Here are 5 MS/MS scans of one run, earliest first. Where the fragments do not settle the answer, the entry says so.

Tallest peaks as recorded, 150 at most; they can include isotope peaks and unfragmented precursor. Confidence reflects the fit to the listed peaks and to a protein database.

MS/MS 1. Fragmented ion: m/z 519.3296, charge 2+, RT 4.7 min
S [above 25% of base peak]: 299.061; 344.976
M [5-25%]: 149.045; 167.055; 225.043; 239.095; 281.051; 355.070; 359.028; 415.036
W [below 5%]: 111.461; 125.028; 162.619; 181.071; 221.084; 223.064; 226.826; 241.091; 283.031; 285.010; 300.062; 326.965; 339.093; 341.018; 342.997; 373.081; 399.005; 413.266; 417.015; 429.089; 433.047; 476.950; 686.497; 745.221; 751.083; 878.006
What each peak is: none
Candidate: unassigned

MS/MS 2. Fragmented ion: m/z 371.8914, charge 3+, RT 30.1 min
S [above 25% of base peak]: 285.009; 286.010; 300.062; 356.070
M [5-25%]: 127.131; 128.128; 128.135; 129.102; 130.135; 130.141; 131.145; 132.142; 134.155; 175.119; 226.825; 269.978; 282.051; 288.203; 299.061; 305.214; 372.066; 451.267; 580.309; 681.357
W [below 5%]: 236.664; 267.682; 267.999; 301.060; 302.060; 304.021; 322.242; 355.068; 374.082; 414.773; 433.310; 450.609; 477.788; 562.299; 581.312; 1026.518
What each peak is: none
Candidate: no confident match

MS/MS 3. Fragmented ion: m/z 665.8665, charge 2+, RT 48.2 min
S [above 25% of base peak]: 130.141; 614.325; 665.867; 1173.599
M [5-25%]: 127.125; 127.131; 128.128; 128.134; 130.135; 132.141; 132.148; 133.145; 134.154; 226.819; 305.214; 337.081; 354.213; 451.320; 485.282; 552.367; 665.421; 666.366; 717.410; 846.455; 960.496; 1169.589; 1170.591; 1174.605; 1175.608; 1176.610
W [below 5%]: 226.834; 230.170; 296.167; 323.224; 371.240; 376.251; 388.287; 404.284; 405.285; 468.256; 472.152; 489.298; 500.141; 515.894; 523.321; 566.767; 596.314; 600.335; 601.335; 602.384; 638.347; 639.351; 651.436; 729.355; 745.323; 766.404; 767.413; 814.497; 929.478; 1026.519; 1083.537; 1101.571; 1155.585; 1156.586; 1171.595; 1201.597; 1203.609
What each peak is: none
Candidate: none found

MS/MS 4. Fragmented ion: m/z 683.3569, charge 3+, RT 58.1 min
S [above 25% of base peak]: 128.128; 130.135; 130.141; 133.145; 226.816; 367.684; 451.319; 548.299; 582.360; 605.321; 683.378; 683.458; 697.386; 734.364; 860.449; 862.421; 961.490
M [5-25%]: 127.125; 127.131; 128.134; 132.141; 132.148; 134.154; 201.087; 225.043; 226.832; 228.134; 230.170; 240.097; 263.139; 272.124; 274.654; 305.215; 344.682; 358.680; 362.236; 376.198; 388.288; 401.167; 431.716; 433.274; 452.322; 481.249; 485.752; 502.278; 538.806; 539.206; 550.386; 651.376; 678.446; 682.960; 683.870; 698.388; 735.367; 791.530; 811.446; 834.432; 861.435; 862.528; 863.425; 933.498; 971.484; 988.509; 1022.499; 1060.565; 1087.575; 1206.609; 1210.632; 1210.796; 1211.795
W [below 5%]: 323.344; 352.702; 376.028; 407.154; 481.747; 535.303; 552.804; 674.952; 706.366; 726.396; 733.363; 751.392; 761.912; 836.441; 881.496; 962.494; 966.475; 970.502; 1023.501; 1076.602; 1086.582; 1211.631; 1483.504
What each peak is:
mz,ion
862.421,b6
451.319,y1
734.364,b5
697.386,y3
860.449,y4
582.360,y2
605.321,b4
548.299,b3
961.490,b7
130.135,reporter
130.141,reporter
133.145,reporter
128.128,reporter
127.131,reporter
132.148,reporter
127.125,reporter
132.141,reporter
128.134,reporter
1060.565,b8
988.509,y5
433.274,b2
863.425,b6 M+1
134.154,reporter
971.484,y5-NH3
305.215,intact tag
485.752,y5-H2O²⁺
228.134,int QV
735.367,b5 M+1
452.322,y1 M+1
1087.575,y6
698.388,y3 M+1
834.432,a6
933.498,a7
362.236,b1
706.366,a5
962.494,b7 M+1
407.154,int QYD
970.502,y5-H2O
Candidate: [+304.2071]-GADGEQVVQYDMK[+304.2071], probability 98%

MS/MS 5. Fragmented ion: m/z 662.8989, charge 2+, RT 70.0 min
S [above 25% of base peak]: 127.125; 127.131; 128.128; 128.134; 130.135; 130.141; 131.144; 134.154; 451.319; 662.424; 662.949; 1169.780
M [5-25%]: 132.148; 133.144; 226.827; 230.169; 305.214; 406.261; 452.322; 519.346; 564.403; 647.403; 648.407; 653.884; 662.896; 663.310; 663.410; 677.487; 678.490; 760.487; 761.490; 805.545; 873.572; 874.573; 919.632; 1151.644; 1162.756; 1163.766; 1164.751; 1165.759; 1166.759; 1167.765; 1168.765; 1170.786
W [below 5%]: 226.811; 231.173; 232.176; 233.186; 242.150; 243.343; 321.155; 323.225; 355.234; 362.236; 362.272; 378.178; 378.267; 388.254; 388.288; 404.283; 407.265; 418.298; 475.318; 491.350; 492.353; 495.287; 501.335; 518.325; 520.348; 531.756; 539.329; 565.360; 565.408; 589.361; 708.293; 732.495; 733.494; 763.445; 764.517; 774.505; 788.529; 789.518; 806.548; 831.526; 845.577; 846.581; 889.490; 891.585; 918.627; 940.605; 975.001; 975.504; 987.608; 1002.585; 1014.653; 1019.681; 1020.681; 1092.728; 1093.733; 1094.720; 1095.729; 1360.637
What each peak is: none
Candidate: not identified

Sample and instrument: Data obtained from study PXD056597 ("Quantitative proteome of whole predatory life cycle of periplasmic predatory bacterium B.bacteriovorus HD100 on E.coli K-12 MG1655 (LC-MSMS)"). Organism: Bdellovibrio bacteriovorus HD100. Sample details: strain: HD100 and K-12 MG1655; material: cell pellet; genotype: wild type; medium: Ca/HEPES buffer. The protease here was trypsin. Recorded on Orbitrap Fusion Lumos.